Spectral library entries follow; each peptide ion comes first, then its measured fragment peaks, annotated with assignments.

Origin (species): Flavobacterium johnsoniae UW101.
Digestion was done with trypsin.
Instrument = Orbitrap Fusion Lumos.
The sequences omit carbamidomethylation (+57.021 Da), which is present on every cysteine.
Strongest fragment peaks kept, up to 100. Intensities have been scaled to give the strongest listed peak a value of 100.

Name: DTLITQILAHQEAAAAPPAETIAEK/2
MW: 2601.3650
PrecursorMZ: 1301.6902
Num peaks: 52
169.1336 6
172.2574 7
193.7742 5
197.1283 10
204.0688 7
222.9792 6
276.1559 6 y(2)
298.4567 6
312.1558 14 b(3)-H2O
330.1664 14 b(3)
343.2345 24
347.1943 9 y(3)
395.1942 18 internal PPAE
414.2711 26
415.9793 6
443.2475 7 b(4)
453.9517 6
460.2779 8 y(4)
475.6866 7
478.2293 11
490.2330 8
496.2415 18 internal PPAET
561.3222 13 y(5)
591.3146 6
679.3166 19
709.1323 7
785.4387 16 b(7)
809.4071 15
813.4388 8
816.3055 7
844.4199 13 y(17)-NH3++
858.4568 13 y(8)
937.4985 12 y(9)-H2O
955.5099 100 y(9)
1026.5463 16 y(10)
1081.0565 9
1097.5848 8 y(11)
1106.6060 9 b(10)
1168.6266 8 y(12)
1234.6821 10 b(11)
1235.6783 10 y(24)-NH3++
1239.6609 8 y(13)
1363.7174 10 b(12)
1364.7291 10 b(12) isotope
1435.7600 8
1505.8013 15 b(14)
1506.7837 10
1576.8262 20 b(15)
1634.8226 8
1647.8688 41 b(16)
1649.8568 9
1754.2754 9
How sure: high, 99%

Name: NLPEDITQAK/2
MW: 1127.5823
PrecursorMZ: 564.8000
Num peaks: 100
110.0708 3
117.0656 1
126.0544 2
129.1020 5 y(1)-H2O
130.0862 2 y(1)-NH3
133.0605 12
138.0910 2
141.1019 3
145.0605 2
147.1127 4 y(1)
155.1176 9
173.0553 3
175.1188 6
178.2093 1
183.1126 17
183.1489 7 internal LP-CO
186.0877 1
190.0820 2
195.1127 1
196.1082 2
199.1075 11 internal PE-CO
199.1803 8
200.1392 100 a(2)
211.1437 3 internal LP
212.1028 2
218.1495 4 y(2)
224.1028 2
226.1189 2
227.1025 10 internal PE
227.1754 2
228.1341 14 b(2)
239.1142 2
266.1494 1
280.2015 2
305.1091 3
308.1962 2
325.1872 3 b(3)
328.1952 2 y(3)-H2O
329.1820 3 y(3)-NH3
342.1295 12 internal PED
346.2081 5 y(3)
359.1726 1
373.2554 6
380.1967 1
395.2279 2
427.2187 5
437.2824 1
442.2287 3 y(8)-H2O++
442.7311 4
443.7534 21
447.2565 13 y(4)
451.2349 54 y(8)++
452.1771 2
455.2129 5 internal LPED
465.2804 2
478.1704 1
483.2773 2
488.2794 2
492.2797 80
492.8226 1
525.1104 1
529.2618 2
538.2508 3
556.2617 4 internal PEDIT
560.3397 11 y(5)
589.3304 3
611.3040 3
646.2504 2
659.4056 3
660.3235 2
663.2722 5
666.3116 3
675.3660 28 y(6)
676.3644 30
684.3188 6 internal PEDITQ
710.3648 2
727.3591 2
738.3319 2
755.3549 5
772.4905 4
773.3701 1
786.4002 2 y(7)-H2O
789.4454 13
796.4509 2
804.4083 27 y(7)
809.4375 2
823.4496 2
824.4396 2
826.4014 2
827.4122 4
865.4393 2
883.4493 2 y(8)-H2O
884.3564 2
884.4486 2 y(8)-H2O isotope
886.4976 56
901.4604 88 y(8)
938.4728 2
983.5504 4
995.4935 2
1024.5253 3
How sure: high, 99%

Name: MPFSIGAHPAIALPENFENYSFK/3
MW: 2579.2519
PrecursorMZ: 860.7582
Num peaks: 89
156.7218 4
157.6296 5
167.5401 5
169.0970 12 internal PA
175.1184 6
181.0971 7
187.6469 5
199.1078 16 internal PE-CO
201.1057 9 a(2)
201.3022 5
211.1458 5 internal LP
217.1334 14 internal PF-CO
224.5119 5
227.1027 16 internal PE
229.1006 6 b(2)
245.1286 14 internal PF
249.1603 6
254.6360 6
266.0875 6
282.1813 16 internal PAI
294.1815 10 y(2)
308.3319 6
314.1515 7 internal PFS-H2O
332.1598 8 internal PFS
341.1463 15 internal PEN
353.2192 15 internal PAIA
364.1485 6
376.1693 25 b(3)
379.2116 6 internal IGAH
381.2141 12 y(3)
391.1601 6 internal ENF
396.6017 6
439.7298 28
463.1998 6 b(4)
466.2412 10
482.2752 12
491.2533 10
496.2734 20
505.2505 52 b(10)++
531.7907 8
544.2770 15 y(4)
547.7946 8
548.2964 12
561.7921 17 b(11)++
562.2939 19 b(11)++ isotope
573.3054 9 internal PFSIGA
585.3121 9
587.5113 6
597.3118 14 b(12)++
613.3094 13
617.2543 11 internal PENFE
637.7858 11 y(10)++
658.3206 27 y(5)
682.3646 8
710.3636 19
714.2739 8
734.0099 8
747.4158 8
781.4008 8
787.3636 15 y(6)
813.4073 15 a(8)
841.4036 41 b(8)
878.4485 11
894.3639 9
931.5378 10
934.4314 17 y(7)
965.5193 17
991.5351 8
1009.4985 9 b(10)
1031.4442 8 y(8)-NH3
1048.4758 27 y(8)
1062.5691 16
1103.5608 9
1122.5748 12 b(11)
1126.0316 7
1175.6532 11
1177.5161 22 y(9)
1193.6146 29 b(12)
1226.1188 9
1256.5474 7
1257.5477 15 y(10)-NH3
1258.5455 15 y(10)-NH3 isotope
1274.5707 100 y(10)
1306.6959 12 b(13)
1307.7024 13 b(13) isotope
1387.6493 11 y(11)
1458.6887 11 y(12)
1739.8734 9 y(15)
1740.8665 13 y(15) isotope
How sure: high, 99%

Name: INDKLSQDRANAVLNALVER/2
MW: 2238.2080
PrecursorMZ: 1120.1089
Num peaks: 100
158.0916 2 y(1)-NH3
175.1105 2
175.1179 35 y(1)
180.5495 2
183.7719 2
226.1179 4
228.1334 3 b(2)
236.2897 2
244.1281 6 internal DK
269.1238 2
287.1338 3 y(2)-NH3
299.1698 2 internal LNA
304.1608 4 y(2)
341.1456 2
343.1594 5 b(3)
360.1870 2
398.2395 2 internal NAVL
403.2287 5 y(3)
471.2532 4 b(4)
503.1544 2
516.3142 4 y(4)
527.2869 2
528.1518 2
543.8149 2
566.3285 4 b(5)-H2O
584.3381 8 b(5)
587.3470 5 y(5)
649.8393 2
654.8715 3 y(12)-NH3++
663.3838 34 y(12)++
671.3717 4 b(6)
684.3666 3 y(6)-NH3
699.8744 3
701.3921 6 y(6)
713.3702 3 b(13)++
718.9441 2
721.4000 4
770.4148 2
799.4304 3 b(7)
814.4749 7 y(7)
818.9158 2
826.9354 6 b(15)++
828.4435 4 y(15)++
839.9440 2
842.4053 2
848.9492 3
853.9422 3 b(16)-NH3++
862.4528 6 b(16)++
862.9537 8 b(16)++ isotope
884.9854 4 y(16)++
905.0014 3
910.9871 3
913.5427 5 y(8)
914.4537 9 b(8)
918.9998 3 b(17)++
940.0225 5 y(17)-H2O++
940.5184 14 y(17)-NH3++
949.0303 100 y(17)++
984.5800 8 y(9)
998.0320 5 y(18)-NH3++
1006.5414 6 y(18)++
1055.0585 4 y(19)-NH3++
1063.5632 4 y(19)++
1070.5518 4 b(9)
1081.5903 7 y(10)-NH3
1090.0859 3
1090.5835 7
1094.0729 4
1098.6184 9 y(10)
1099.0885 5
1099.6029 11
1102.5907 10
1105.1019 2
1111.1000 26 p-H2O++
1111.5956 80 p-NH3++
1141.5956 3 b(10)
1151.6522 4 y(11)-H2O
1169.6587 16 y(11)
1195.2668 2
1255.6226 3 b(11)
1292.6282 7
1308.7349 9 y(12)-NH3
1325.7582 14 y(12)
1380.7355 2
1391.6914 4
1397.7350 3 a(13)
1423.7600 7 y(13)-NH3
1425.7415 6 b(13)
1538.8276 4 b(14)
1551.8254 5 y(14)-NH3
1555.8519 2
1595.8351 3
1613.8345 4
1621.8395 3
1638.8473 14 y(15)-NH3
1652.8599 5 b(15)
1653.8387 3
1723.9216 4
1751.9351 9 y(16)-NH3
1936.0499 3 b(18)
How sure: high, 99%